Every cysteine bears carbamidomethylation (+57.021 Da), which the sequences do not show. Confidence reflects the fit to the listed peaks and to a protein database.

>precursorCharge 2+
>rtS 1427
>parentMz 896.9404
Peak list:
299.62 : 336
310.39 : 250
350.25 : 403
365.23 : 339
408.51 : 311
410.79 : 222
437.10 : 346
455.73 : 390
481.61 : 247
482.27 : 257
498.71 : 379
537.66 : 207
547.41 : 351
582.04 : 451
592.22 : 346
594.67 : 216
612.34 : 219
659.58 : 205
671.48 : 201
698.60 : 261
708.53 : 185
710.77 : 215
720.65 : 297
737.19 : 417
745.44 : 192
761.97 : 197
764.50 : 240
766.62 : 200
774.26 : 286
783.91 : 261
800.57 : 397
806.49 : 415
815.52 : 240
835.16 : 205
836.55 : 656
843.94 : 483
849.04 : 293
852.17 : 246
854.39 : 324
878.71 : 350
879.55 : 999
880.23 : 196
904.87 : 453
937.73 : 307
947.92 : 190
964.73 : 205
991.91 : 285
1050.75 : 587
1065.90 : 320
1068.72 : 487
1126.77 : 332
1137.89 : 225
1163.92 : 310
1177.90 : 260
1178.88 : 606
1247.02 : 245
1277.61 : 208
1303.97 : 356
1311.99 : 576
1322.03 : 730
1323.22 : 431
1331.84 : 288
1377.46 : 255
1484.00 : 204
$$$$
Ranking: {"TGNQAGSDASPVLLGDYK": "90%"}
Modifications: none | Elemental formula: C76H121N21O29 | Monoisotopic mass: 1791.8639 Da | Error: +1.3 ppm | Bond coverage: 7 of 17 | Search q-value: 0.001 | Protein: Secreted protein (SLIV_35580, A0ABN4E4M7) | Residues: 251-268 | Neutral mass: 1791.866 Da | Order taken from the database: T1-A5, G6-S7, D8-A9, P11-V12, G15-D16, Y17-K18
Matched peaks: 310.39 y2, 482.27 y4, 708.53 y6, 904.87 y8, 991.91 y9, 1177.90 y11, 1311.99 b14, 1322.03 y13, 1323.22 y13 13C, 1484.00 b16

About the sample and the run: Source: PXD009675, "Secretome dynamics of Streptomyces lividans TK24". Species sampled: Streptomyces lividans TK24. The digesting enzyme was trypsin. Fragmentation by CID. Fragment m/z values are accurate only to about 0.5.